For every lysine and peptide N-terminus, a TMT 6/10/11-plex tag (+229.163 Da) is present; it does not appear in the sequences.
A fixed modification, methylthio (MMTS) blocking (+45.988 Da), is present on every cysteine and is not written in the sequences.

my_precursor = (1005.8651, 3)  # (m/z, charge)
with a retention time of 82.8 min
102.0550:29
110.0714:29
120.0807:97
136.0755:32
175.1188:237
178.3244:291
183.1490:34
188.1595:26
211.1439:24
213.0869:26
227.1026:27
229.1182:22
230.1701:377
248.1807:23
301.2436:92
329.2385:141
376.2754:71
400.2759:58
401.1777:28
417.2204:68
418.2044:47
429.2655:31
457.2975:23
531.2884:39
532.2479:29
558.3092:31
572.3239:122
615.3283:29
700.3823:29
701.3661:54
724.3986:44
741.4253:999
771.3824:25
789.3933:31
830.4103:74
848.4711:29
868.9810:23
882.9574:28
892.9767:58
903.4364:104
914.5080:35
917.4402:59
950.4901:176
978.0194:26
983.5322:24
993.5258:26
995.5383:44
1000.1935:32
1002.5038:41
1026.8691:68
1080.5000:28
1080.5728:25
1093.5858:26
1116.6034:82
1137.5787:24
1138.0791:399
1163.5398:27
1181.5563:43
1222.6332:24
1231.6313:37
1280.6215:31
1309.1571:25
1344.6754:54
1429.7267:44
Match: VAGDEESYTVFKDLFDPIIQDR, 0.99
Chemical formula: C131[13C]8H213N29[15N]2O43
Precursor error: +3.1 ppm
Backbone bonds with an ion: 17 of 21
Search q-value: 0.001
Observed mass: 3014.573 Da
Interpreted peaks: Imm-E (102.0550), Imm-F (120.0807), Imm-Y (136.0755), y1 (175.1188), internal PI-CO (183.1490), internal PI (211.1439), internal DP (213.0869), internal DL (229.1182), intact tag (230.1701), a1 (301.2436), b1 (329.2385), b2 (400.2759), y3-NH3 (401.1777), y3 (418.2044), b3 (457.2975), y4 (531.2884), b4 (572.3239), b5 (701.3661), y6-NH3 (724.3986), y6 (741.4253), b6 (830.4103), b12++ (892.9767), b7 (917.4402), b13++ (950.4901), precursor-NH3+++ (1000.1935), b8 (1080.5000), b15++ (1080.5728), y16++ (1093.5858), y9 (1116.6034), b16++ (1138.0791), b9-H2O (1163.5398), b9 (1181.5563), y18++ (1222.6332), y10 (1231.6313), b10 (1280.6215)

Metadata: The sample derives from Mus musculus. Experimental condition: strain: C57BL/6J; material: quadriceps muscle; extract: TiO2 phosphopeptide enrichment (acetyl-lysine flow-through); sex: male; mixed groups: young, aged, aged + Corylin, pooled reference. The peptides result from digestion with trypsin. The peptides were measured on Orbitrap Fusion Lumos.